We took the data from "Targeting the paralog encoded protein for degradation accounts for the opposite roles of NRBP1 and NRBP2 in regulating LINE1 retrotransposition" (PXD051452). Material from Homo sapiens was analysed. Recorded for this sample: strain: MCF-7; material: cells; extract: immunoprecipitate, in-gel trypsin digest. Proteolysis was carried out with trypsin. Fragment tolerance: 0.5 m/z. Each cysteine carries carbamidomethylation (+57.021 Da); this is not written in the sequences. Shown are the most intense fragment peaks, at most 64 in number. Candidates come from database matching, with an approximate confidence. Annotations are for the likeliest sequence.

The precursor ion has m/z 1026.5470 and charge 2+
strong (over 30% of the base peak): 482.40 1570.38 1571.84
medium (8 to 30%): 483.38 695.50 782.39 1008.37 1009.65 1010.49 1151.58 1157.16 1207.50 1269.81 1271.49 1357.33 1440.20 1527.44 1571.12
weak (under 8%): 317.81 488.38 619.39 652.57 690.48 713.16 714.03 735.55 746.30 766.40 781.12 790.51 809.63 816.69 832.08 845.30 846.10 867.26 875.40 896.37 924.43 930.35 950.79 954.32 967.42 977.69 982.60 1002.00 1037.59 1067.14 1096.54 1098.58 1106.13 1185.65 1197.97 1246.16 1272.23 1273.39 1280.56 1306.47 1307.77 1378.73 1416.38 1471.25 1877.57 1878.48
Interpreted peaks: y_4 = 482.40 | y_6 = 695.50 | y_7 = 782.39 | y_11 = 1207.50 | y_12 = 1306.47 | b_8 = 845.30 | b_11 = 1157.16 | b_13 = 1357.33 | b_15 = 1570.38 | a_9 = 930.35 | y_4 isotope = 483.38 | b_8 isotope = 846.10
Interpretation: [+26.0157]-ANDYANAVLQALSNVPPLR - 90%
Calculated mass: 2051.0800 Da
Bonds covered: 6 of 18
Source protein: Ubiquitin carboxyl-terminal hydrolase 39 (USP39, Q53GS9)
Position in protein: 232-250
Species: Homo sapiens
Precursor neutral mass: 2051.079 Da